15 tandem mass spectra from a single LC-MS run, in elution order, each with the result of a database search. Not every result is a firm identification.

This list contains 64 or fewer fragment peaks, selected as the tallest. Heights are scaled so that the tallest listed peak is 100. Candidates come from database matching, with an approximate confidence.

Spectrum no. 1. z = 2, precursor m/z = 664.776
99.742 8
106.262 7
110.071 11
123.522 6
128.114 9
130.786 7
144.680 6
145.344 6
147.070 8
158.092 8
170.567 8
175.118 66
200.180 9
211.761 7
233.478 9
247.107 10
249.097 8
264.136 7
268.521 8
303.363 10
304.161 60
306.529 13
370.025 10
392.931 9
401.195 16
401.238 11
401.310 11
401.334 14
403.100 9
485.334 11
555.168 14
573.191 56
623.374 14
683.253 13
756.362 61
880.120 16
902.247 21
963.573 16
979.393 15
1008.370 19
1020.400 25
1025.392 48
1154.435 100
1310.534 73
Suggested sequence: no reliable match

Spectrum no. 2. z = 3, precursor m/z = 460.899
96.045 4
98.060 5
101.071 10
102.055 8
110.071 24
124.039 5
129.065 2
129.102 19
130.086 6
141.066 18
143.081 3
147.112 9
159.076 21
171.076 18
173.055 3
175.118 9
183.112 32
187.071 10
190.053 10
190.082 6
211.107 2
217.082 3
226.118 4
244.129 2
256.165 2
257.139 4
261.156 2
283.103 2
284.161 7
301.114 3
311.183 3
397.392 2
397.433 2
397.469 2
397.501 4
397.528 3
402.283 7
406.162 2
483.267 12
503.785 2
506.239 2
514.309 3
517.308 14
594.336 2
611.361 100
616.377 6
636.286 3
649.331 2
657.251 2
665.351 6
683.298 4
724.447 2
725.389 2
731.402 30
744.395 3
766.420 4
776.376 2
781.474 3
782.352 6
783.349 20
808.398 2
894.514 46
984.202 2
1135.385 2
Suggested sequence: GEDGQP[Oxidation]GLPGRPGK [0.75]
Peak labels:
imm(Q) 101.071
imm(E) 102.055
y1-H2O 129.102
y1-NH3 130.086
y1 147.112
a2 159.076
b2 187.071
y3-NH3 284.161
internal DGQ 301.114
internal PGR 311.183
y5 514.309
y6-NH3 594.336
y6 611.361
b7 657.251
y7 724.447
y8 781.474
y9 894.514

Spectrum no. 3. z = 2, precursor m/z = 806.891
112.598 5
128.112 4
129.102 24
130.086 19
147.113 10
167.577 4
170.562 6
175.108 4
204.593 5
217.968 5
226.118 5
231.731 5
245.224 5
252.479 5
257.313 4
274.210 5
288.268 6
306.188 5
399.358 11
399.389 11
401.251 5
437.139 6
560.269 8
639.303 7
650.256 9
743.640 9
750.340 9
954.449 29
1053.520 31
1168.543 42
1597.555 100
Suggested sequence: TTNKDVSVENENLK and a sodium ion in place of a proton (+21.982 Da), position not fixed by the fragments [0.40]
Peak labels:
y1-H2O 129.102
y1-NH3 130.086
y1 147.113
a2 175.108
b5 560.269
y5 639.303
y6-H2O 750.340
y8 954.449
y9 1053.520
y10 1168.543

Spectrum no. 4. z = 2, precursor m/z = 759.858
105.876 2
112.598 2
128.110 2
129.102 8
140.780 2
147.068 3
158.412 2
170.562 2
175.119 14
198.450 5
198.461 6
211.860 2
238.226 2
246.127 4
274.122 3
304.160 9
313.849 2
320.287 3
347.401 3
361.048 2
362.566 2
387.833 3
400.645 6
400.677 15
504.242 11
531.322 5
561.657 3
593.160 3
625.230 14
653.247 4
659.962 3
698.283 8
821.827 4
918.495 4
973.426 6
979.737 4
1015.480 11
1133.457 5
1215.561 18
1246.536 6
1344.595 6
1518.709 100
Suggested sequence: KIQHEIEDAEER + a sodium ion in place of a proton (+21.982 Da) (site open) [0.30]
Peak labels:
y1 175.119
y2 304.160
y4 504.242
b8 1015.480
b10 1215.561
b11 1344.595
parent 1518.709

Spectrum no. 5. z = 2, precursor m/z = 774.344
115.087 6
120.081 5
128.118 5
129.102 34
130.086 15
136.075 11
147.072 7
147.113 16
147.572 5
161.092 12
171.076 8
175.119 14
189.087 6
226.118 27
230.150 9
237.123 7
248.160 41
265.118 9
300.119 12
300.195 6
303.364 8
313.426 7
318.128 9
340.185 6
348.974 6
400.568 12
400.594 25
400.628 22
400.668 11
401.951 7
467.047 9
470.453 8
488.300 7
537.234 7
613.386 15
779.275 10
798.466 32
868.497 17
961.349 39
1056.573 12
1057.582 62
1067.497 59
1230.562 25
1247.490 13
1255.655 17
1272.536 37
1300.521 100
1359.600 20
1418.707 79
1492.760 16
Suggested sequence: TSEYTNENPLETK with a sodium ion in place of a proton (+21.982 Da) (unlocalised) [0.90]
Peak labels:
y1-H2O 129.102
y1-NH3 130.086
imm(Y) 136.075
y1 147.113
a2 161.092
b2-H2O 171.076
b2 189.087
y2-H2O 230.150
internal YT-CO 237.123
y2 248.160
internal YT 265.118
b3-H2O 300.119
b3 318.128
internal PLE 340.185
b8 961.349
y9 1067.497
y10 1230.562
a11 1272.536
b11 1300.521
y11 1359.600

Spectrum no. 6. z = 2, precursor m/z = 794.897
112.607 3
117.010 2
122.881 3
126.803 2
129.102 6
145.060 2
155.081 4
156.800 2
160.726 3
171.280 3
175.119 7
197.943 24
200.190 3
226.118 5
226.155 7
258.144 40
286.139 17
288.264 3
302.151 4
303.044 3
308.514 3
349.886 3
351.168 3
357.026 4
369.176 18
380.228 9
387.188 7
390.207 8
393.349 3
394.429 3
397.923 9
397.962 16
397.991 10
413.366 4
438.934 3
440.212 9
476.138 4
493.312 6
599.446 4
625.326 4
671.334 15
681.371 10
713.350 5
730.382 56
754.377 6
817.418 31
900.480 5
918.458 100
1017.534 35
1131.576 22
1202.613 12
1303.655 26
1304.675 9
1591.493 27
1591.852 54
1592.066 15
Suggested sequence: [Carbamidomethyl]-DLTANVTSPSGVSQR [0.65]
Peak labels:
a1 145.060
y1 175.119
a2 258.144
b2 286.139
b3-H2O 369.176
b3 387.188
y3 390.207
b4-H2O 440.212
b6 671.334
y7-NH3 713.350
y7 730.382
b7-H2O 754.377
y8 817.418
y9 918.458
y10 1017.534
y11 1131.576
y12 1202.613
y13 1303.655

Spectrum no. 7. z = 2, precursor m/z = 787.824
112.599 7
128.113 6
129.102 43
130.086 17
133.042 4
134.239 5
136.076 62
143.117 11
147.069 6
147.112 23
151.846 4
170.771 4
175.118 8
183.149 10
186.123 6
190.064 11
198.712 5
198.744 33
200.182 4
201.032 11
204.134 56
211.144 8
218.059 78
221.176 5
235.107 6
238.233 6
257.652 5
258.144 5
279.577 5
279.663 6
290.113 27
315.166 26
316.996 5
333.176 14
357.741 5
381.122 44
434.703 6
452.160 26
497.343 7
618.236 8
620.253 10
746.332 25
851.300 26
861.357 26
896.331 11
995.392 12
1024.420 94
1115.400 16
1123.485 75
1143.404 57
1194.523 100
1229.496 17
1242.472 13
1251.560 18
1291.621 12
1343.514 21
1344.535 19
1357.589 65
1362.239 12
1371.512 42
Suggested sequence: GC[Carbamidomethyl]YAVYDYEVEGK, carrying a sodium ion in place of a proton (+21.982 Da) at an undetermined site [0.90]
From protein: Cofilin, actophorin, putative (G4LX89)
Peak labels:
y1-H2O 129.102
y1-NH3 130.086
imm(C(cam)) 133.042
imm(Y) 136.076
y1 147.112
y2-H2O 186.123
a2 190.064
y2 204.134
b2 218.059
internal YA 235.107
y3-H2O 315.166
y3 333.176
b3 381.122
b4 452.160
y6 746.332
y7 861.357
y8 1024.420
y9 1123.485
b9 1143.404
y10 1194.523
b10 1242.472
a11 1343.514
y11 1357.589
b11 1371.512

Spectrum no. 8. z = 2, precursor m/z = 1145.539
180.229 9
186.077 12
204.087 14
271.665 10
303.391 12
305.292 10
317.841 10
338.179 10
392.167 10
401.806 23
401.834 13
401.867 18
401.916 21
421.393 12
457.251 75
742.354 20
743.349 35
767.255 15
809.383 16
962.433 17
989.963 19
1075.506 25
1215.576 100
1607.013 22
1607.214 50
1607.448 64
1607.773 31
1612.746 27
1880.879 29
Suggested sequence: GPTGPP[Oxidation]GPP[Oxidation]GLDGPVGYP[Oxidation]GDQGPR [0.35]
Peak labels:
y4 457.251
y7 742.354
y9 962.433
b12 1075.506
y12 1215.576
y19 1880.879

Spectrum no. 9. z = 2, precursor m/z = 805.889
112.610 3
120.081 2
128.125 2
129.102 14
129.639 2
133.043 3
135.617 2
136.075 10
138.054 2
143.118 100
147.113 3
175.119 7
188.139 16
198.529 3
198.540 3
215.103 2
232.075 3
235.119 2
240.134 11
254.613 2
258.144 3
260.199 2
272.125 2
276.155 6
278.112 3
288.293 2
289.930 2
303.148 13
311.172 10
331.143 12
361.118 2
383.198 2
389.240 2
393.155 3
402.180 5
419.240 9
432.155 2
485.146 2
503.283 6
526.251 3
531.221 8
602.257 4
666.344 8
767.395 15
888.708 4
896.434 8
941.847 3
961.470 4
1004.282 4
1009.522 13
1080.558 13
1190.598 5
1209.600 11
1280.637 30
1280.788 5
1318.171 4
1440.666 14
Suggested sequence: [Carbamidomethyl]-IC[Carbamidomethyl]AEALETYNIEK [0.85]
Mods: carbamidomethylation on the N-terminus and carbamidomethylation on C2 | Theoretical neutral mass: 1609.7658 Da | Order not fixed by the main ion series: none
Peak labels:
y1-H2O 129.102
imm(C(cam)) 133.043
imm(Y) 136.075
a1 143.118
y1 147.113
internal C[Carbamidomethyl]A 232.075
y2-H2O 258.144
internal AEA 272.125
y2 276.155
internal YN 278.112
a2 303.148
b2 331.143
internal C[Carbamidomethyl]AE 361.118
y3 389.240
b3 402.180
internal C[Carbamidomethyl]AEA 432.155
y4 503.283
b4 531.221
b5 602.257
y5 666.344
y6 767.395
y7 896.434
y8 1009.522
y9 1080.558
y10 1209.600
y11 1280.637
y12 1440.666

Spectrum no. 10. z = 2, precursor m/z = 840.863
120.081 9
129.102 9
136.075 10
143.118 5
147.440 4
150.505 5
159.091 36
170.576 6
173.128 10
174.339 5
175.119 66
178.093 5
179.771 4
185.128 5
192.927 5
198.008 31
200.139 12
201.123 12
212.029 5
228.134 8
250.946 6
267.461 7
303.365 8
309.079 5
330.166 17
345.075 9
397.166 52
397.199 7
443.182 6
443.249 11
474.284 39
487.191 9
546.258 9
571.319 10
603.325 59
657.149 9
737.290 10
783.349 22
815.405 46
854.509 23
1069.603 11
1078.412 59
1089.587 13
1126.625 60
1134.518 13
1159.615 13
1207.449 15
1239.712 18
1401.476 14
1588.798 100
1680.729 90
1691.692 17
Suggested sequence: DGWQVEEPDEWLR plus a sodium ion in place of a proton (+21.982 Da), site not determined [0.90]
From protein: Alpha-1,4 glucan phosphorylase (A0A3Q0KNL7)
Peak labels:
imm(W) 159.091
y1 175.119
y3 474.284
b4 487.191
y4 603.325
b6 737.290
y12^2 783.349
y6 815.405
b9 1078.412
b10 1207.449
parent 1680.729

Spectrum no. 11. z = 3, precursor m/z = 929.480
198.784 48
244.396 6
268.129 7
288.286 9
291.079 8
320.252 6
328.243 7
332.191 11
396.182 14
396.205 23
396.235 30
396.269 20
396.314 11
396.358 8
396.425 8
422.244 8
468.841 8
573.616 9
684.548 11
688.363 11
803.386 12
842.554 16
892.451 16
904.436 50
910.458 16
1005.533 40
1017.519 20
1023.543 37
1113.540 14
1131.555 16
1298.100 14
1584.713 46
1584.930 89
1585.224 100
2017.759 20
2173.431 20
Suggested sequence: ADTTIHLGTLPTSSLFNLTDLQN[Deamidated]GQK [0.85]
Mods: deamidation on N23 | Theoretical neutral mass: 2785.4134 Da | From protein: LLGL domain-containing protein (A0A5K4FD99) | Order not fixed by the main ion series: A1-T9, P11-F16, L21-N23, G24-K26
Peak labels:
y3 332.191
b8-H2O^2 396.205
y6 688.363
y7 803.386
b9-H2O 892.451
y8 904.436
b9 910.458
b10-H2O 1005.533
y9 1017.519
b10 1023.543
y10-H2O 1113.540
y10 1131.555

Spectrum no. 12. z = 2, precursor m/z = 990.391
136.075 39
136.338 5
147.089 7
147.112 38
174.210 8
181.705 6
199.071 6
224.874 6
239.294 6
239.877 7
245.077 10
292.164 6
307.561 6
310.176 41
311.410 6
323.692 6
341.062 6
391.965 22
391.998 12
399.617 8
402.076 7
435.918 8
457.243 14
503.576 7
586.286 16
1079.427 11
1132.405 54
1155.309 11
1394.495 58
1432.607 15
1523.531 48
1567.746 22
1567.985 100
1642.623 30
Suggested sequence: DTDTDGSGFVDFDEFYK and a sodium ion in place of a proton (+21.982 Da), position not fixed by the fragments [0.40]
Peak labels:
imm(Y) 136.075
y1 147.112
b2-H2O 199.071
internal DE 245.077
y2-H2O 292.164
y2 310.176
y3 457.243
y4 586.286
b11 1132.405
b13 1394.495
y12 1432.607
b14 1523.531

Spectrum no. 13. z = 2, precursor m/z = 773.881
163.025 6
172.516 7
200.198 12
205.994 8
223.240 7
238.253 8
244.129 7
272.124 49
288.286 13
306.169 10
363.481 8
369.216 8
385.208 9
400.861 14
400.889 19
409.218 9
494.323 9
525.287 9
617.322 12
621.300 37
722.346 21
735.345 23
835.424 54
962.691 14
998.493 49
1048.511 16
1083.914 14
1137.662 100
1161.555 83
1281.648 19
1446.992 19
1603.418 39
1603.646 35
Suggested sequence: DGVLYYLTPDFSR isolated at M+1 [0.99]
Mods: none | Theoretical neutral mass: 1544.7511 Da | From protein: Transporter (A0A3Q0KM03) | Order not fixed by the main ion series: D1-V3, P9-D10, F11-R13
Peak labels:
a3 244.129
b3 272.124
b4 385.208
y3 409.218
y5 621.300
y6 722.346
y7 835.424
y8 998.493
y9 1161.555

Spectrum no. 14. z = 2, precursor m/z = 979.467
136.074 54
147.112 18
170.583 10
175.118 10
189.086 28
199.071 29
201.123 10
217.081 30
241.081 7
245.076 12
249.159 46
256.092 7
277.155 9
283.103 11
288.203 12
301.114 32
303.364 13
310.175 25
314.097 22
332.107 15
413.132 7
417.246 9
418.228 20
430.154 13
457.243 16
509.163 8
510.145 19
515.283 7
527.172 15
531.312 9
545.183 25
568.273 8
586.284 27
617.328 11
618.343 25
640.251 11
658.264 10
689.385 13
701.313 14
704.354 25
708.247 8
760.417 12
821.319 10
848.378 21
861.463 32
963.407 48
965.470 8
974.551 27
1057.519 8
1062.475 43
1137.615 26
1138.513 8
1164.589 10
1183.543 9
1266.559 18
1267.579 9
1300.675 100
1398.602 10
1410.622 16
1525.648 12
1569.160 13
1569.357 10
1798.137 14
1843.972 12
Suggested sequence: N[Deamidated]GQEDIYYLTAASIAEAK [0.98]
Mods: deamidation on N1 | Theoretical neutral mass: 1956.9317 Da | Order not fixed by the main ion series: N1-Q3, A15-A17
Peak labels:
imm(Y) 136.074
y1 147.112
y2-NH3 201.123
internal ED-CO 217.081
internal ED 245.076
internal IY-CO 249.159
internal IY 277.155
b3-H2O 283.103
b3 301.114
b4-NH3 413.132
y4 418.228
b4 430.154
b5-H2O 527.172
y5 531.312
b5 545.183
y6 618.343
b6-H2O 640.251
b6 658.264
y7 689.385
y8 760.417
b7 821.319
y9 861.463
y10 974.551
y11 1137.615
y12 1300.675

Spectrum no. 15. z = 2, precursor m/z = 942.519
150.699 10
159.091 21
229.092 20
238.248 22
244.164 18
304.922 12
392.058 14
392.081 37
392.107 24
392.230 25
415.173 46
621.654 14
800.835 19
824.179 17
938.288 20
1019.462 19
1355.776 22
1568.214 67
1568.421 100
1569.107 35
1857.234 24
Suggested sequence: NNWISATLDELIVGLPK isolated at M+1 [0.80]
Peak labels:
imm(W) 159.091
b2 229.092
y2 244.164
b3 415.173
y13 1355.776

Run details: The specimen is from Schistosoma mansoni. Experimental condition: material: esophageal fragment of adult worm; time: adult, 45 days after mouse infection. The proteins were cleaved with trypsin. The experiment used Q Exactive HF as its mass spectrometer.